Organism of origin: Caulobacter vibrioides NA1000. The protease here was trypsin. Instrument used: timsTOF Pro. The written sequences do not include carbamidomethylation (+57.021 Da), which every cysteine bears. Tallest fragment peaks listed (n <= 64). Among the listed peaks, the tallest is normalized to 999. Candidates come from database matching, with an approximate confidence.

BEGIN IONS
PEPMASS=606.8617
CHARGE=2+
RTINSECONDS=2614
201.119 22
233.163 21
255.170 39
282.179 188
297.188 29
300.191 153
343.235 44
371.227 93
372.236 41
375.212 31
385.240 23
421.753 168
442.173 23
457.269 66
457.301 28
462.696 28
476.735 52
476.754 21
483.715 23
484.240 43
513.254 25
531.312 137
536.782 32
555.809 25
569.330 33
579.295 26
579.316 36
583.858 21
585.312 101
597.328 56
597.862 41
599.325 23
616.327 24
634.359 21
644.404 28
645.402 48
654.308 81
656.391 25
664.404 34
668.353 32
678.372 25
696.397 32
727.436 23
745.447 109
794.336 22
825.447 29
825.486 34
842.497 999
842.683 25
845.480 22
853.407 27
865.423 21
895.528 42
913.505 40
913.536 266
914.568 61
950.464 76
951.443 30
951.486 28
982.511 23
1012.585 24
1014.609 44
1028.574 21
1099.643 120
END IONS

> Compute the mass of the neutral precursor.
Multiplying (m/z − 1.00728) by 2 gives a neutral mass of 1211.709 Da.

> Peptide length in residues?
A total of 12 residues.

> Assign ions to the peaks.
b3-H2O (282.179) | b3 (300.191) | a4 (343.235) | b4 (371.227) | y8++ (421.753) | y9++ (457.269) | int PTIGD (484.240) | y5 (531.312) | b6 (569.330) | int PTIGDL (597.328) | parent-H2O++ (597.862) | y6 (644.404) | b7-H2O (664.404) | y7-H2O (727.436) | y7 (745.447) | y8-NH3 (825.486) | y8 (842.497) | y9-H2O (895.528) | y9 (913.536) | y10 (1012.585) | y11 (1099.643)

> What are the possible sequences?
LSVAPTIGDLVK 0.99

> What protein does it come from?
PerM-family permease (CCNA_00087, A0A0H3C5X4), residues 123 to 134.

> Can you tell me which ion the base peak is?
m/z 842.497: y8, the last 8 residues (PTIGDLVK), charge 1+.